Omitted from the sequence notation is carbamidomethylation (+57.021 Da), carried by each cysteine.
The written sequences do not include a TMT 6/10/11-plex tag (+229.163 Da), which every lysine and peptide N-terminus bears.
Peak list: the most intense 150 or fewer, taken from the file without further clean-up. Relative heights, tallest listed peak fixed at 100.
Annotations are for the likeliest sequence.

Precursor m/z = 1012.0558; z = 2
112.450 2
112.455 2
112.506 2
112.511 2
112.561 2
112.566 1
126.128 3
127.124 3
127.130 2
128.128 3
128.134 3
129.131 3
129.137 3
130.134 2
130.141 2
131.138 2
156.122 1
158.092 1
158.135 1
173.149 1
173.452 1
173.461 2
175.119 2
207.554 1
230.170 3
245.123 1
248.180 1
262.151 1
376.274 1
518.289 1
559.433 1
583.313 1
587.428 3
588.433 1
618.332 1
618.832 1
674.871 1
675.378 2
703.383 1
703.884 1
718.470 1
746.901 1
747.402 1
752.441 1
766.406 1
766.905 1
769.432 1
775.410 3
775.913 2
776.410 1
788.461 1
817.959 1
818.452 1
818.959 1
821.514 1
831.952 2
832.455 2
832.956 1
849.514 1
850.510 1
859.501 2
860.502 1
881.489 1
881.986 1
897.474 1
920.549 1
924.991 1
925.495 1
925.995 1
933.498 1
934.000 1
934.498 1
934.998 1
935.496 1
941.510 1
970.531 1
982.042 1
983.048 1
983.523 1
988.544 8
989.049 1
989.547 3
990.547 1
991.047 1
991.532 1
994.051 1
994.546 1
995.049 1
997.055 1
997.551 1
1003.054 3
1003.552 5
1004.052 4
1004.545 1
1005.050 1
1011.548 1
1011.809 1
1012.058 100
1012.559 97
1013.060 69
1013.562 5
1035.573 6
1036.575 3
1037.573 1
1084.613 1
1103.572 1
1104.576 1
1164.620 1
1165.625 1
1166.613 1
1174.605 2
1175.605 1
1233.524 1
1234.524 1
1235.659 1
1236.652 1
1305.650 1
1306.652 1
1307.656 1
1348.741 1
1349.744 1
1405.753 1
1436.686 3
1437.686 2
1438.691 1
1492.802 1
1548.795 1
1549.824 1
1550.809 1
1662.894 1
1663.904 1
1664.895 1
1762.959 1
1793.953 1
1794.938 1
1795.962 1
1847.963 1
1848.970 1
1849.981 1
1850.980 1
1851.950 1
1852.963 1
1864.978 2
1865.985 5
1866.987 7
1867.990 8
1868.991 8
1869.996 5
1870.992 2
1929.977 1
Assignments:
126.128  reporter
127.124  reporter
127.130  reporter
128.128  reporter
128.134  reporter
129.131  reporter
129.137  reporter
130.134  reporter
130.141  reporter
131.138  reporter
158.092  y_1-NH3
175.119  y_1
230.170  intact tag
245.123  y_2-NH3
262.151  y_2
559.433  a_1
587.428  b_1
588.433  b_1 isotope
618.332  b_7++
618.832  b_7++ isotope
674.871  b_8++
675.378  y_7
703.383  b_9++
703.884  b_9++ isotope
718.470  b_2
746.901  b_10++
747.402  b_10++ isotope
766.406  b_11-H2O++
766.905  b_11-H2O++ isotope
775.410  b_11++
775.913  b_11++ isotope
776.410  b_11++ 2nd isotope
788.461  y_8
821.514  a_3
831.952  b_12++
832.455  b_12++ isotope
832.956  b_12++ 2nd isotope
849.514  b_3
850.510  b_3 isotope
859.501  y_9
860.502  y_9 isotope
881.489  b_13++
881.986  b_13++ isotope
920.549  b_4
924.991  b_14++
925.495  b_14++ isotope
925.995  b_14++ 2nd isotope
970.531  y_10-H2O
988.544  y_10
989.547  y_10 isotope
990.547  y_10 2nd isotope
1003.054  parent-H2O++
1003.552  parent-NH3++
1004.052  parent-NH3++ isotope
1004.545  parent-NH3++ 2nd isotope
1005.050  parent-NH3++ 3rd isotope
1012.058  parent++
1012.559  parent++ isotope
1013.060  parent++ 2nd isotope
1013.562  parent++ 3rd isotope
1035.573  b_5
1036.575  b_5 isotope
1037.573  b_5 2nd isotope
1103.572  y_11
1104.576  y_11 isotope
1164.620  b_6
1165.625  b_6 isotope
1174.605  y_12
1175.605  y_12 isotope
1235.659  b_7
1236.652  b_7 isotope
1305.650  y_13
1306.652  y_13 isotope
1307.656  y_13 2nd isotope
1348.741  b_8
1349.744  b_8 isotope
1405.753  b_9
1436.686  y_14
1437.686  y_14 isotope
1438.691  y_14 2nd isotope
1492.802  b_10
1549.824  b_11
1662.894  b_12
1663.904  b_12 isotope
1664.895  b_12 2nd isotope
Candidate: KMMADEALGSGLVSR [0.99]
PTMs: only the fixed ones; Formula: C80[13C]8H153N21[15N]2O26S2; Monoisotopic mass: 2022.1008 Da; Precursor error: -1.8 ppm; Cleavages seen: 14 of 14; Order not shown by the fragments: none

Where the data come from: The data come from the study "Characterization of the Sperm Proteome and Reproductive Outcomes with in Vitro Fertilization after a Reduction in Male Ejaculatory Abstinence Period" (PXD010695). Sample species: Homo sapiens. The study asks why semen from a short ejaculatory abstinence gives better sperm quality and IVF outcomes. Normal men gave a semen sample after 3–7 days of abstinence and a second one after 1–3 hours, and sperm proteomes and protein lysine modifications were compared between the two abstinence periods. Sample conditions: material: sperm from semen; clinical group: normal. Digestion was done with trypsin. How were the spectra acquired? On Orbitrap Fusion, using HCD.